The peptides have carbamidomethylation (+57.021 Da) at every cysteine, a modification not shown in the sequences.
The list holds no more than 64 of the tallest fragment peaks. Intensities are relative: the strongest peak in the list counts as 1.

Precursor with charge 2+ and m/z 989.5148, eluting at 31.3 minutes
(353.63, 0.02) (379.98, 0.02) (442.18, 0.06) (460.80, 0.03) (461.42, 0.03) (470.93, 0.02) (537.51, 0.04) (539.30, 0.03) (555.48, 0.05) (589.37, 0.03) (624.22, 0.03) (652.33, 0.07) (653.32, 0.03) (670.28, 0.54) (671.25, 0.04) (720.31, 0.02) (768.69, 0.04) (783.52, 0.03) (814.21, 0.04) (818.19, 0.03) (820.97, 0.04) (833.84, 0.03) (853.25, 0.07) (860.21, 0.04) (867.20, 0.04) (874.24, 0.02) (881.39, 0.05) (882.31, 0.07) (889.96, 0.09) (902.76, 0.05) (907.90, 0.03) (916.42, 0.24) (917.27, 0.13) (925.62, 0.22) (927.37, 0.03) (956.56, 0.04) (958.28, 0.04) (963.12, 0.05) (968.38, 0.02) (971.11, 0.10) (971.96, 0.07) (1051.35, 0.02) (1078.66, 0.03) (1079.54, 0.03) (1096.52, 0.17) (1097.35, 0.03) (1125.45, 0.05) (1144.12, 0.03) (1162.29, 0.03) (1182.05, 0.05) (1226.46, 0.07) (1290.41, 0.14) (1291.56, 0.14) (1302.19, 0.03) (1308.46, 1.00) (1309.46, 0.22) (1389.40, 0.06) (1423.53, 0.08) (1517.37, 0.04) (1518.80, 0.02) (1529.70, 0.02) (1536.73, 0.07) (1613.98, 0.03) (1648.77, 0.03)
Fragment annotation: b4 = 442.18, y5 = 589.37, b6-H2O = 652.33, b6 = 670.28, b6 iso1 = 671.25, y7 = 853.25, b8 = 882.31, y15++ = 889.96, b16++ or y16-H2O++ = 916.42, y16++ = 925.62, a9 = 968.38, y9 = 1096.52, y9 iso1 = 1097.35, b10 = 1125.45, b11 = 1226.46, y11-H2O = 1290.41, y11-H2O iso1 = 1291.56, y11 = 1308.46, y11 iso1 = 1309.46, b12 = 1389.40, y12 = 1423.53, y13 = 1536.73, y14-NH3 = 1648.77
Peptide call: KALELDPDNETYKSNLK
Reliability: 0.99
Modifications: none; Theoretical neutral mass: 1977.0055 Da; Precursor error: +4.8 ppm; Bonds covered: 9 of 16; Observed mass: 1977.015 Da

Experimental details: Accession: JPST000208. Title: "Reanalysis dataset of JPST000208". The material is from Homo sapiens. The sample: material: cultured cells; health: colorectal cancer; mixed cell lines: SW480 (non-metastatic) and SW620 (metastatic). Proteins were subjected to digestion with trypsin. MS/MS acquired on LTQ Orbitrap Velos. Expect fragment mass errors of up to 0.5 m/z.